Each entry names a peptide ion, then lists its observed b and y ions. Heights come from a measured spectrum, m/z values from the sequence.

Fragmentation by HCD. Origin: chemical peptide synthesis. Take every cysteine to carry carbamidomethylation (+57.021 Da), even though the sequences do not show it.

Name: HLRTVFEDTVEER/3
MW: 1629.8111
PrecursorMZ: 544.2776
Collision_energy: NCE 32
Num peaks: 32
175.1190 35 y1
204.1293 4 b3^2+
251.1503 20 b2
254.6532 14 b4^2+
266.6399 3 y4^2+
304.1616 64 y2
304.1874 17 b5^2+
317.1638 3 y5^2+
377.7216 55 b6^2+
407.2514 3 b3
433.2041 66 y3
442.2429 60 b7^2+
499.7563 87 b8^2+
508.2990 6 b4
512.7327 2 y8^2+
532.2725 67 y4
550.2802 41 b9^2+
599.8144 6 b10^2+
607.3674 39 b5
633.3203 76 y5
664.3357 11 b11^2+
690.8413 42 y11^2+
728.8570 3 b12^2+
747.3834 89 y12^2+
748.3472 100 y6
754.4359 25 b6
877.3898 41 y7
883.4785 11 b7
998.5054 16 b8
1024.4581 16 y8
1099.5531 8 b9
1224.5742 2 y10

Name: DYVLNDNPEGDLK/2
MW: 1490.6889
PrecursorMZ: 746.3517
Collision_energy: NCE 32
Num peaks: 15
147.1128 7 y1
260.1969 10 y2
279.0975 100 b2
375.2238 2 y3
378.1660 37 b3
432.2453 12 y4
491.2500 3 b4
557.7724 2 y10^2+
561.2878 2 y5
658.3406 44 y6
772.3835 20 y7
887.4105 20 y8
1001.4534 51 y9
1114.5375 49 y10
1213.6060 9 y11

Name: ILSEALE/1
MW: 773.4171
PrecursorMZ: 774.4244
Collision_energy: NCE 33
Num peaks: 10
148.0604 23 y1
227.1754 100 b2
261.1445 70 y2
314.2074 51 b3
332.1816 16 y3
443.2500 26 b4
461.2242 5 y4
514.2871 98 b5
548.2562 9 y5
627.3712 9 b6

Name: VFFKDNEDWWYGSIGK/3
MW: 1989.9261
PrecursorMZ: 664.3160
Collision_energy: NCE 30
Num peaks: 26
147.1128 5 y1
204.1343 25 y2
247.1441 20 b2
312.6712 4 y6^2+
317.2183 10 y3
394.2125 4 b3
404.2504 10 y4
405.7109 7 y7^2+
461.2718 56 y5
498.2271 1 b8^2+
498.7505 1 y8^2+
591.2667 4 b9^2+
624.3351 100 y6
637.3344 3 b5
684.3064 3 b10^2+
751.3774 1 b6
799.3677 9 y13^2+
810.4145 53 y7
872.9019 27 y14^2+
880.4199 5 b7
946.4361 11 y15^2+
995.4469 38 b8
1111.5208 6 y9
1181.5262 23 b9
1367.6055 3 b10
1469.6332 4 y12

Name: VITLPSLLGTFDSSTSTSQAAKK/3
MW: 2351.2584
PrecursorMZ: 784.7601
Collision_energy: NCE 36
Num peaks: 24
147.1128 20 y1
213.1598 100 b2
275.2078 12 y2
314.2074 77 b3
346.2449 14 y3
417.2820 17 y4
545.3406 8 y5
632.3726 18 y6
733.4203 9 y7
758.3679 14 y15^2+
814.9099 14 y16^2+
820.4523 22 y8
871.4520 7 y17^2+
914.9680 11 y18^2+
921.5000 18 y9
963.4944 42 y19^2+
1008.5320 20 y10
1070.5602 6 y21^2+
1095.5641 42 y11
1210.5909 33 y12
1357.6594 31 y13
1458.7070 18 y14
1515.7285 49 y15
1628.8126 14 y16

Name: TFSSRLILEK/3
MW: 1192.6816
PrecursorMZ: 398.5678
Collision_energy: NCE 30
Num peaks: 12
147.1128 42 y1
249.1234 8 b2
276.1554 15 y2
389.2395 11 y3
429.7740 6 y7^2+
473.2900 100 y8^2+
502.3235 2 y4
546.8242 33 y9^2+
615.4076 2 y5
858.5407 3 y7
918.5407 5 b8
945.5728 2 y8

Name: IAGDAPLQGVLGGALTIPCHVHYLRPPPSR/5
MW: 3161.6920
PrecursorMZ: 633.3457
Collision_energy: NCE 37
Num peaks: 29
175.1190 6 y1
185.1284 8 b2
242.1499 3 b3
357.1768 2 b4
428.2140 8 b5
453.5862 1 y11^3+
456.2565 1 y4
493.2825 3 y8^2+
506.9297 2 y12^3+
525.2667 7 b6
539.2806 18 y13^3+
553.3093 17 y5
561.8120 6 y9^2+
576.9753 2 y14^3+
611.3462 6 y10^2+
638.3508 4 b7
679.8757 8 y11^2+
759.8910 6 y12^2+
766.4094 2 b8
808.4174 100 y13^2+
823.4308 12 b9
864.9594 11 y14^2+
915.4832 18 y15^2+
922.4993 4 b10
972.0253 5 y16^2+
1036.0546 1 y18^2+
1064.5653 7 y19^2+
1121.1073 1 y20^2+
1122.6167 2 y9

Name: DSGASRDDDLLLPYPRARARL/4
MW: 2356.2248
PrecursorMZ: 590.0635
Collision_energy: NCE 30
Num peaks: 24
203.0663 6 b2
260.0877 1 b3
367.2209 13 y9^3+
404.9156 9 y10^3+
420.2697 1 y7^2+
442.6103 5 y11^3+
460.1730 3 b9^2+
480.3050 11 y12^3+
501.8014 1 y8^2+
516.7151 5 b10^2+
518.6473 2 y13^3+
550.3278 100 y9^2+
573.2571 3 b11^2+
606.8698 26 y10^2+
663.4119 12 y11^2+
676.3763 5 y17^3+
700.0554 4 y18^3+
719.0626 24 y19^3+
748.0732 3 y20^3+
804.3118 2 b8
919.3388 10 b9
1032.4229 12 b10
1145.5070 10 b11
1258.5909 1 b12

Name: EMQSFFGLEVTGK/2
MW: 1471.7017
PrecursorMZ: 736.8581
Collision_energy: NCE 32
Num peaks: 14
147.1128 11 y1
204.1343 28 y2
261.0904 10 b2
305.1819 60 y3
389.1489 11 b3
404.2504 37 y4
476.1810 3 b4
533.2930 33 y5
646.3770 15 y6
703.3985 93 y7
850.4669 100 y8
997.5353 44 y9
1084.5674 66 y10
1212.6259 17 y11